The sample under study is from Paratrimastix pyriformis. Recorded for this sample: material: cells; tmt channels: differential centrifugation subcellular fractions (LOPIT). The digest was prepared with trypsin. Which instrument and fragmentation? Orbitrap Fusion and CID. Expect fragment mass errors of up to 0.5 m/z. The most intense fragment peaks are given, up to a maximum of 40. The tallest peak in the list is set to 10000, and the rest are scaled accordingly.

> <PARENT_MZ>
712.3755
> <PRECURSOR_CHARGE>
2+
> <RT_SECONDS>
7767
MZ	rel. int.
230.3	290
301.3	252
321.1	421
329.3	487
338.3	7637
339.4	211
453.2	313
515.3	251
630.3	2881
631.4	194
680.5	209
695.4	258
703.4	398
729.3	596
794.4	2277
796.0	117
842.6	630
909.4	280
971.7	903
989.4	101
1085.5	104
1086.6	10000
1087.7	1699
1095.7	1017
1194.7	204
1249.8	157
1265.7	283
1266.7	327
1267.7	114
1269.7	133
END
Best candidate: (tmt)-VWDVLEDYR
Probability: 99%
Modified residues: a TMT 6/10/11-plex tag on the N-terminus
Elemental formula: C63[13C]4H99N14[15N]O19
Calculated monoisotopic mass: 1422.7346 Da
Explained intensity: 94%
Backbone bonds with an ion: 8 of 8
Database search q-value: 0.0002
Organism: Paratrimastix pyriformis
Observed mass: 1422.736 Da
Assignments:
338.3  y2
453.2  y3
695.4  y5
794.4  y6
909.4  y7
1095.7  y8
329.3  b1
515.3  b2
630.3  b3
729.3  b4
842.6  b5
971.7  b6
1086.6  b7
1249.8  b8
321.1  y2-NH3
301.3  a1
703.4  precursor-H2O(2+)
631.4  b3+i
1087.7  b7+i